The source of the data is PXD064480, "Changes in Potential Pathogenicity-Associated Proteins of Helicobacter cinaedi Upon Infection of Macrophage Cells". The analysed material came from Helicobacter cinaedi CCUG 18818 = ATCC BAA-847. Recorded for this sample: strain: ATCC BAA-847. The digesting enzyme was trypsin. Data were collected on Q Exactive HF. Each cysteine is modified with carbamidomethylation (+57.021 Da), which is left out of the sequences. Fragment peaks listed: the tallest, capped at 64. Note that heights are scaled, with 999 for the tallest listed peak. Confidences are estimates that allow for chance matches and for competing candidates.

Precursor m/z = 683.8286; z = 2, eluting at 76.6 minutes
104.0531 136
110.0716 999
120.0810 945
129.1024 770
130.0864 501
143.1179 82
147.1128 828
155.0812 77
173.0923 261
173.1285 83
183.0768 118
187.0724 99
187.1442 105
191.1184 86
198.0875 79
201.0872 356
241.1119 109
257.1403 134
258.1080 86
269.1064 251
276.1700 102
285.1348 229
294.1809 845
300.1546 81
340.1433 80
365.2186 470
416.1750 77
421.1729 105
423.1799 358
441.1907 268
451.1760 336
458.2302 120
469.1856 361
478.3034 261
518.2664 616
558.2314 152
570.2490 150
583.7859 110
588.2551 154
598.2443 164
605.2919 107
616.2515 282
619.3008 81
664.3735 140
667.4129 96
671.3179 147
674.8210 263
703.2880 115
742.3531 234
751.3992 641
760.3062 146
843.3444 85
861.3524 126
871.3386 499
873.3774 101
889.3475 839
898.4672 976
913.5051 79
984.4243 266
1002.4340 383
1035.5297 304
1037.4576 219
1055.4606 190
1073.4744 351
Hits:
1. EAMHFSGEIAFK	99%
Modifications: none; Chemical formula: C62H91N15O18S; Calculated monoisotopic mass: 1365.6387 Da; Bond coverage: 11 of 11; Source protein: Alanine--tRNA ligase (alaS, A0AAI8QHM3); Location: 447-458; Taxon: Helicobacter cinaedi; Measured neutral mass: 1365.643 Da; Residues the ladder does not order: none
What each peak is:
147.1128	y1
294.1809	y2
365.2186	y3
478.3034	y4
664.3735	y6
751.3992	y7
898.4672	y8
1035.5297	y9
518.2664	y9(2+)
583.7859	y10(2+)
619.3008	y11(2+)
201.0872	b2
469.1856	b4
616.2515	b5
703.2880	b6
760.3062	b7
889.3475	b8
1002.4340	b9
1073.4744	b10
129.1024	y1-H2O
130.0864	y1-NH3
276.1700	y2-H2O
183.0768	b2-H2O
451.1760	b4-H2O
598.2443	b5-H2O
871.3386	b8-H2O
984.4243	b9-H2O
1055.4606	b10-H2O
173.0923	a2
441.1907	a4
861.3524	a8
674.8210	precursor-H2O(2+)
187.0724	GE internal
241.1119	MH-CO internal
257.1403	HF-CO internal
269.1064	MH internal
285.1348	HF internal
300.1546	GEI internal
340.1433	AMH internal
416.1750	MHF internal
421.1729	FSGE internal
104.0531	imm. M
110.0716	imm. H
120.0810	imm. F